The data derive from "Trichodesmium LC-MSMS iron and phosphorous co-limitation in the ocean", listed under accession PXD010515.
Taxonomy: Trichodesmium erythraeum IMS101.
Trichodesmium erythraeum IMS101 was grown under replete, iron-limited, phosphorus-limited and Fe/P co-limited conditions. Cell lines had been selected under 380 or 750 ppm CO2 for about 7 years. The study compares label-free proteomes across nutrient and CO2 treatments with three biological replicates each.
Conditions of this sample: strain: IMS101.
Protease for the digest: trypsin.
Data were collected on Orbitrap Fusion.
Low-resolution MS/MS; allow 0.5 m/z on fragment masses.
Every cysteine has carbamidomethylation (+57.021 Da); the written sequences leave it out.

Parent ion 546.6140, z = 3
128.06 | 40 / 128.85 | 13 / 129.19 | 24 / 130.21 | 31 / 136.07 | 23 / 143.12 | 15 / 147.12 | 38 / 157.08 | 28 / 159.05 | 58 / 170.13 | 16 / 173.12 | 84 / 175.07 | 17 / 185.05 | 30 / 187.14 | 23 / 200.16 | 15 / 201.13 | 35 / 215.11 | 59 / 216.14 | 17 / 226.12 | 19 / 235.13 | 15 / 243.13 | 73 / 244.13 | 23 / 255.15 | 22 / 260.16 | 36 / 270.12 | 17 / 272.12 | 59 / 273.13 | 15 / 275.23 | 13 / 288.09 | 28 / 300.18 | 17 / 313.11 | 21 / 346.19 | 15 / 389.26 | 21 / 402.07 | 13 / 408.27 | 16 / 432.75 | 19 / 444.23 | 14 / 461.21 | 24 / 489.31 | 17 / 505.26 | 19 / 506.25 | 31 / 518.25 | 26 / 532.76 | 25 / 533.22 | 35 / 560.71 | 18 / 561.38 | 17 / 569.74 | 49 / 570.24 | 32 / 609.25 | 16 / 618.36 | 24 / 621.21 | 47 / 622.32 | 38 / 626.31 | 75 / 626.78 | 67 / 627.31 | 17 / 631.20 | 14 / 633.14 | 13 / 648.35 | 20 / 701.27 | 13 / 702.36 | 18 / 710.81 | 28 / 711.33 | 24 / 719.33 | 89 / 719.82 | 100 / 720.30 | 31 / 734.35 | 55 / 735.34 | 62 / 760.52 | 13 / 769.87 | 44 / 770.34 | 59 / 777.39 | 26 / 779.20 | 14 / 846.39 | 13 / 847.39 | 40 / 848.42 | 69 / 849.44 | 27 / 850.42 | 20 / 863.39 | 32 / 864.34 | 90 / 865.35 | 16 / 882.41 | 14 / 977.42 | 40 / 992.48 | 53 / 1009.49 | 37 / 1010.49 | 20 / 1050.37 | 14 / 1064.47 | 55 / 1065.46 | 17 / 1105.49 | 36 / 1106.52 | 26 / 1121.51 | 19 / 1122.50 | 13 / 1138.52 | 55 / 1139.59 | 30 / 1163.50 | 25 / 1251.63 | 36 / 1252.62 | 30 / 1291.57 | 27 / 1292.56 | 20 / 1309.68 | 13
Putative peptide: VTWLEGYRDENKK (0.99)
PTMs: none | Formula: C73H112N20O23 | Monoisotopic mass: 1636.8209 Da | Precursor mass error: -0.5 ppm | Share of listed intensity explained: 27% | Bond coverage: 10 of 12 | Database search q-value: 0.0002 | Species: Trichodesmium erythraeum | Precursor neutral mass: 1636.820 Da | Residues whose order the peaks leave open: G6-R8
Ion assignments:
719.82: y11 2+
173.12: a2
626.31: y10 2+
770.34: y12 2+
159.05: imm. W
1138.52: y9
569.74: y9 2+
147.12: y1
1009.49: y8
1251.63: y10
201.13: b2
1139.59: y9 13C
1252.62: y10 13C
518.25: y4
136.07: imm. Y
389.26: y3
1010.49: y8 13C
505.26: y8 2+
560.71: b9 2+ or y9-H2O 2+
275.23: y2
633.14: y5